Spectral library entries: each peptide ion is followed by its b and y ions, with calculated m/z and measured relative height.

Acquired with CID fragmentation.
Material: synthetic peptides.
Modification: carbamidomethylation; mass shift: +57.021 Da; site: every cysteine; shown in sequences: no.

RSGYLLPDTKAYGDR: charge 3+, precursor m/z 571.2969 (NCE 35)
175.119 (rel. 7) <y1>, 301.162 (rel. 3) <b3>, 345.700 (rel. 1) <b6²⁺>, 347.167 (rel. 11) <y3>, 355.185 (rel. 8) <y6²⁺>, 405.709 (rel. 88) <y7²⁺>, 463.222 (rel. 3) <y8²⁺>, 464.225 (rel. 9) <b4>, 510.231 (rel. 38) <y4>, 511.749 (rel. 60) <y9²⁺>,
577.309 (rel. 27) <b5>, 581.268 (rel. 95) <y5>, 601.830 (rel. 11) <b11²⁺>, 683.362 (rel. 4) <b12²⁺>, 690.393 (rel. 100) <b6>, 709.363 (rel. 11) <y6>, 769.386 (rel. 23) <b14²⁺>, 778.391 (rel. 5) <y14²⁺>, 810.410 (rel. 9) <y7>, 902.473 (rel. 84) <b8>,
925.437 (rel. 6) <y8>, 1003.521 (rel. 13) <b9>, 1022.490 (rel. 25) <y9>

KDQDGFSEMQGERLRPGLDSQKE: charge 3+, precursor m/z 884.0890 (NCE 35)
276.155 (rel. 2) <y2>, 487.215 (rel. 11) <b4>, 491.246 (rel. 10) <y4>, 649.862 (rel. 3) <y11²⁺>, 691.305 (rel. 2) <b6>, 742.894 (rel. 2) <y13²⁺>, 754.825 (rel. 2) <b13²⁺>, 806.924 (rel. 2) <y14²⁺>, 811.367 (rel. 2) <b14²⁺>, 872.444 (rel. 16) <y15²⁺>,
873.431 (rel. 6) <y8>, 889.418 (rel. 4) <b15²⁺>, 907.379 (rel. 4) <b8>, 936.965 (rel. 3) <y16²⁺>, 980.481 (rel. 15) <y17²⁺>, 1022.997 (rel. 1) <b18²⁺>, 1054.016 (rel. 8) <y18²⁺>, 1080.511 (rel. 58) <b19²⁺>, 1082.526 (rel. 100) <y19²⁺>, 1124.027 (rel. 2) <b20²⁺>,
1140.040 (rel. 22) <y20²⁺>, 1142.616 (rel. 2) <y10>, 1188.056 (rel. 21) <b21²⁺>, 1204.069 (rel. 25) <y21²⁺>, 1261.582 (rel. 58) <y22²⁺>

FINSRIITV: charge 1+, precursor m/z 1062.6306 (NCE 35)
375.203 (rel. 12) <b3>, 462.235 (rel. 8) <b4>, 601.403 (rel. 62) <y5>, 618.336 (rel. 100) <b5>, 688.435 (rel. 19) <y6>, 731.420 (rel. 25) <b6>, 802.478 (rel. 13) <y7>, 844.504 (rel. 33) <b7>, 915.562 (rel. 5) <y8>, 945.552 (rel. 63) <b8>

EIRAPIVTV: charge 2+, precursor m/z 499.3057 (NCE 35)
219.134 (rel. 45) <y2>, 318.202 (rel. 7) <y3>, 340.708 (rel. 3) <b6²⁺>, 390.242 (rel. 5) <b7²⁺>, 399.235 (rel. 3) <b3>, 440.766 (rel. 100) <b8²⁺>, 470.272 (rel. 3) <b4>, 528.339 (rel. 2) <y5>, 599.376 (rel. 2) <y6>, 680.409 (rel. 13) <b6>,
755.477 (rel. 2) <y7>, 779.477 (rel. 67) <b7>, 880.525 (rel. 7) <b8>

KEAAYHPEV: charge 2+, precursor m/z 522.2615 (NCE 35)
241.124 (rel. 5) <y4²⁺>, 247.129 (rel. 2) <y2>, 258.145 (rel. 3) <b2>, 329.182 (rel. 2) <b3>, 344.182 (rel. 76) <y3>, 350.674 (rel. 2) <b6²⁺>, 400.219 (rel. 3) <b4>, 463.722 (rel. 60) <b8²⁺>, 481.241 (rel. 8) <y4>, 563.282 (rel. 8) <b5>,
644.304 (rel. 5) <y5>, 700.341 (rel. 100) <b6>, 715.341 (rel. 7) <y6>, 786.378 (rel. 32) <y7>, 797.394 (rel. 2) <b7>, 915.421 (rel. 42) <y8>

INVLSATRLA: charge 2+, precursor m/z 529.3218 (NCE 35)
203.139 (rel. 14) <y2>, 228.134 (rel. 30) <b2>, 327.203 (rel. 36) <b3>, 359.240 (rel. 12) <y3>, 415.758 (rel. 8) <y8²⁺>, 428.256 (rel. 100) <b8²⁺>, 440.287 (rel. 25) <b4>, 460.288 (rel. 20) <y4>, 472.780 (rel. 9) <y9²⁺>, 484.798 (rel. 8) <b9²⁺>,
598.356 (rel. 6) <b6>, 618.357 (rel. 47) <y6>, 699.404 (rel. 3) <b7>, 731.441 (rel. 25) <y7>, 830.509 (rel. 11) <y8>, 855.505 (rel. 17) <b8>, 944.552 (rel. 2) <y9>

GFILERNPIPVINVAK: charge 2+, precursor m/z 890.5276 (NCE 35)
317.218 (rel. 3) <y3>, 318.181 (rel. 1) <b3>, 431.265 (rel. 9) <b4>, 464.256 (rel. 2) <b8²⁺>, 520.798 (rel. 1) <b9²⁺>, 544.345 (rel. 8) <y5>, 569.324 (rel. 2) <b10²⁺>, 610.877 (rel. 7) <y11²⁺>, 618.859 (rel. 7) <b11²⁺>, 643.414 (rel. 2) <y6>,
675.401 (rel. 7) <y12²⁺>, 716.409 (rel. 7) <b6>, 732.422 (rel. 11) <b13²⁺>, 740.466 (rel. 52) <y7>, 781.956 (rel. 14) <b14²⁺>, 788.483 (rel. 3) <y14²⁺>, 817.475 (rel. 5) <b15²⁺>, 830.452 (rel. 13) <b7>, 853.551 (rel. 2) <y8>, 862.017 (rel. 3) <y15²⁺>,
927.505 (rel. 2) <b8>, 950.603 (rel. 11) <y9>, 1040.589 (rel. 100) <b9>, 1064.646 (rel. 6) <y10>, 1137.641 (rel. 2) <b10>, 1220.747 (rel. 3) <y11>, 1236.710 (rel. 17) <b11>, 1349.794 (rel. 21) <y12>, 1462.874 (rel. 1) <y13>, 1463.837 (rel. 8) <b13>,
1562.905 (rel. 10) <b14>, 1633.942 (rel. 6) <b15>

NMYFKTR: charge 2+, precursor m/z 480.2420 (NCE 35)
175.119 (rel. 4) <y1>, 246.091 (rel. 18) <b2>, 276.167 (rel. 13) <y2>, 357.700 (rel. 24) <y5²⁺>, 393.186 (rel. 1) <b6²⁺>, 404.262 (rel. 17) <y3>, 409.154 (rel. 27) <b3>, 423.221 (rel. 25) <y6²⁺>, 551.330 (rel. 55) <y4>, 556.222 (rel. 4) <b4>,
714.393 (rel. 100) <y5>, 785.365 (rel. 3) <b6>, 845.434 (rel. 2) <y6>

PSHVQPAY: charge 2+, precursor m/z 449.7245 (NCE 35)
182.081 (rel. 19) <y1>, 253.118 (rel. 6) <y2>, 322.151 (rel. 4) <b3>, 323.669 (rel. 16) <b6²⁺>, 350.171 (rel. 93) <y3>, 359.188 (rel. 100) <b7²⁺>, 421.219 (rel. 18) <b4>, 478.230 (rel. 12) <y4>, 549.278 (rel. 97) <b5>, 577.298 (rel. 1) <y5>,
646.331 (rel. 2) <b6>, 717.368 (rel. 38) <b7>

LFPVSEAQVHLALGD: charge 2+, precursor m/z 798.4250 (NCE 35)
304.150 (rel. 4) <y3>, 611.335 (rel. 1) <b11²⁺>, 625.330 (rel. 7) <y6>, 646.854 (rel. 7) <b12²⁺>, 668.349 (rel. 100) <y13²⁺>, 673.356 (rel. 2) <b6>, 703.396 (rel. 24) <b13²⁺>, 724.399 (rel. 4) <y7>, 731.906 (rel. 4) <b14²⁺>, 741.883 (rel. 13) <y14²⁺>,
744.393 (rel. 3) <b7>, 852.457 (rel. 4) <y8>, 872.451 (rel. 2) <b8>, 923.495 (rel. 6) <y9>, 971.520 (rel. 4) <b9>, 1052.537 (rel. 3) <y10>, 1108.579 (rel. 2) <b10>, 1139.569 (rel. 8) <y11>, 1221.663 (rel. 3) <b11>, 1238.638 (rel. 1) <y12>,
1292.700 (rel. 8) <b12>, 1335.690 (rel. 7) <y13>

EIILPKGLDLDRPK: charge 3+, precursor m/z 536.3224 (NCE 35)
200.637 (rel. 7) <y3²⁺>, 243.134 (rel. 5) <b2>, 314.692 (rel. 16) <y5²⁺>, 372.206 (rel. 5) <y6²⁺>, 400.267 (rel. 5) <y3>, 515.294 (rel. 9) <y4>, 521.306 (rel. 2) <y9²⁺>, 569.833 (rel. 100) <y10²⁺>, 626.375 (rel. 45) <y11²⁺>, 628.378 (rel. 5) <y5>,
682.917 (rel. 64) <y12²⁺>, 730.927 (rel. 2) <b13²⁺>, 739.459 (rel. 2) <y13²⁺>, 743.405 (rel. 2) <y6>

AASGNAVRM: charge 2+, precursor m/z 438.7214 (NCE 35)
143.081 (rel. 17) <b2>, 150.058 (rel. 12) <y1>, 230.114 (rel. 14) <b3>, 287.135 (rel. 5) <b4>, 295.658 (rel. 83) <y5²⁺>, 306.159 (rel. 67) <y2>, 324.168 (rel. 2) <y6²⁺>, 367.684 (rel. 97) <y7²⁺>, 401.178 (rel. 17) <b5>, 403.203 (rel. 10) <y8²⁺>,
405.228 (rel. 66) <y3>, 472.215 (rel. 17) <b6>, 476.265 (rel. 31) <y4>, 571.283 (rel. 21) <b7>, 590.308 (rel. 24) <y5>, 647.329 (rel. 41) <y6>, 727.385 (rel. 33) <b8>, 734.361 (rel. 100) <y7>

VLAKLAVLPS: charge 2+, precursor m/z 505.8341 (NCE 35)
203.103 (rel. 49) <y2>, 213.160 (rel. 5) <b2>, 316.187 (rel. 28) <y3>, 404.786 (rel. 2) <b8²⁺>, 415.255 (rel. 4) <y4>, 453.313 (rel. 10) <b9²⁺>, 486.292 (rel. 7) <y5>, 525.376 (rel. 1) <b5>, 596.413 (rel. 8) <b6>, 695.481 (rel. 38) <b7>,
727.471 (rel. 2) <y7>, 798.508 (rel. 17) <y8>, 808.565 (rel. 100) <b8>

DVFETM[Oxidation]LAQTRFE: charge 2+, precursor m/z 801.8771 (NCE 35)
295.129 (rel. 25) <y2>, 362.171 (rel. 5) <b3>, 451.230 (rel. 52) <y3>, 491.214 (rel. 8) <b4>, 552.278 (rel. 100) <y4>, 556.774 (rel. 3) <y9²⁺>, 592.261 (rel. 7) <b5>, 621.295 (rel. 8) <y10²⁺>, 654.816 (rel. 58) <b11²⁺>, 680.336 (rel. 70) <y5>,
694.829 (rel. 67) <y11²⁺>, 728.350 (rel. 45) <b12²⁺>, 739.297 (rel. 15) <b6>, 744.364 (rel. 2) <y12²⁺>, 751.373 (rel. 46) <y6>, 852.381 (rel. 39) <b7>, 864.457 (rel. 29) <y7>, 923.418 (rel. 78) <b8>, 1011.493 (rel. 17) <y8>, 1051.476 (rel. 64) <b9>,
1112.541 (rel. 29) <y9>, 1152.524 (rel. 47) <b10>, 1241.583 (rel. 11) <y10>, 1308.625 (rel. 97) <b11>, 1388.651 (rel. 3) <y11>, 1455.694 (rel. 2) <b12>